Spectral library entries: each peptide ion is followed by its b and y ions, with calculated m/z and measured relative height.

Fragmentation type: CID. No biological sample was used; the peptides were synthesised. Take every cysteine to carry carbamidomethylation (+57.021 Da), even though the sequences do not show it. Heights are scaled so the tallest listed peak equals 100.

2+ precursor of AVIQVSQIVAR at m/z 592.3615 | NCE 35
171.113 1 b2
175.119 41 y1
246.156 21 y2
284.197 13 b3
337.203 3 y6++
345.224 24 y3
412.255 13 b4
450.767 38 y8++
458.309 30 y4
507.309 100 y9++
511.324 63 b5
586.367 27 y5
598.356 1 b6
673.399 66 y6
726.414 19 b7
772.468 51 y7
839.499 20 b8
900.526 29 y8
938.567 29 b9
1009.604 23 b10
1013.610 7 y9
1112.679 1 y10

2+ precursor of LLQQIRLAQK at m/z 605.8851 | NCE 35
227.175 15 b2
275.171 4 y2
308.200 1 y5++
346.208 16 y3
355.234 7 b3
376.742 2 b6++
459.293 11 y4
468.803 5 b8++
483.293 18 b4
492.801 50 y8++
532.832 7 b9++
549.343 41 y9++
596.377 100 b5
615.394 25 y5
728.478 22 y6
752.478 15 b6
856.536 31 y7
865.562 12 b7
936.599 36 b8
984.595 26 y8
1064.657 34 b9
1097.679 1 y9

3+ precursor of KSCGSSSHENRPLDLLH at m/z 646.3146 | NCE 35
216.134 1 b2
217.097 1 b4++
249.140 1 y4++
269.161 1 y2
304.129 1 b6++
354.208 1 y6++
376.165 1 b3
382.245 5 y3
416.174 1 b8++
432.259 1 y7++
433.186 1 b4
489.280 5 y8++
497.272 3 y4
520.218 1 b5
553.801 2 y9++
607.250 1 b6
610.356 2 y5
615.768 4 b11++
664.294 1 b12++
665.847 1 y11++
694.282 1 b7
707.409 1 y6
709.363 1 y12++
720.836 1 b13++
752.879 1 y13++
778.350 22 b14++
781.390 6 y14++
831.341 1 b8
834.892 17 b15++
861.405 9 y15++
863.510 1 y7
891.434 100 b16++
904.921 17 y16++
960.384 3 b9
977.553 1 y8
1074.427 1 b10
1106.595 1 y9
1230.528 1 b11
1243.654 1 y10
1330.686 1 y11

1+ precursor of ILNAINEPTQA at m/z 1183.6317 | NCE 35
412.255 3 b4
416.214 21 y4
525.340 7 b5
545.257 7 y5
639.382 5 b6
659.299 31 y6
768.425 92 b7
772.384 9 y7
843.421 8 y8
865.478 4 b8
957.464 16 y9
966.525 14 b9
1070.548 1 y10
1094.584 100 b10

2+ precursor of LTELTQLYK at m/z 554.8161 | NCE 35
215.139 28 b2
276.163 1 y4++
310.176 20 y2
326.687 18 y5++
344.182 13 b3
383.229 1 y6++
423.260 11 y3
457.266 14 b4
551.319 1 y4
558.313 3 b5
652.366 58 y5
686.372 5 b6
765.451 47 y6
799.456 11 b7
894.493 100 y7
962.519 15 b8
995.541 17 y8

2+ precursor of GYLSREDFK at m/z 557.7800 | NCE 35
221.092 1 b2
289.158 1 b5++
294.181 44 y2
334.176 1 b3
391.196 1 y6++
409.208 2 y3
411.193 1 b7++
421.208 1 b4
447.738 3 y7++
484.727 1 b8++
529.269 1 y8++
538.251 1 y4
577.309 1 b5
694.352 1 y5
706.352 3 b6
781.384 4 y6
821.379 100 b7
894.468 3 y7
968.447 8 b8